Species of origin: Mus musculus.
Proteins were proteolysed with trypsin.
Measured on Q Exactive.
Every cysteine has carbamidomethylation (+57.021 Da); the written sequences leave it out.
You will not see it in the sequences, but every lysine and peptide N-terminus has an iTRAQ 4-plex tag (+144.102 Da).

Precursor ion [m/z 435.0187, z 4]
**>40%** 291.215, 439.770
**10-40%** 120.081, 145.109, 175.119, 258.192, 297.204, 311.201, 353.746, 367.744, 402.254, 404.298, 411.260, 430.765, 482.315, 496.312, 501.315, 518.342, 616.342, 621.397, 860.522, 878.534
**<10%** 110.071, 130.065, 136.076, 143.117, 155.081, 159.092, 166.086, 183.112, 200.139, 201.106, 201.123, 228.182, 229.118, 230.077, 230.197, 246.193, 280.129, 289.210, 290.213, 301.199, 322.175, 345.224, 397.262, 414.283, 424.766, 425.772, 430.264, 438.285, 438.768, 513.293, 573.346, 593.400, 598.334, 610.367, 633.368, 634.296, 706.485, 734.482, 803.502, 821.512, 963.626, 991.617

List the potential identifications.
KGFLSGLLDNIK (very high)

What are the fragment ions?
- 120.081: F immonium
- 145.109: tag ion
- 183.112: internal LS-H2O
- 201.123: internal LS
- 229.118: internal LD
- 230.077: internal DN
- 291.215: y1
- 311.201: b3^2
- 367.744: b4^2
- 402.254: b5-H2O^2
- 404.298: y2
- 411.260: b5^2
- 430.765: p-NH3^4
- 439.770: b6^2
- 496.312: b7^2
- 501.315: y3-NH3
- 518.342: y3
- 593.400: a3
- 610.367: b9^2
- 616.342: y4-NH3
- 621.397: b3
- 633.368: y4
- 706.485: a4
- 734.482: b4
- 803.502: b5-H2O
- 821.512: b5
- 860.522: b6-H2O
- 878.534: b6
- 963.626: a7
- 991.617: b7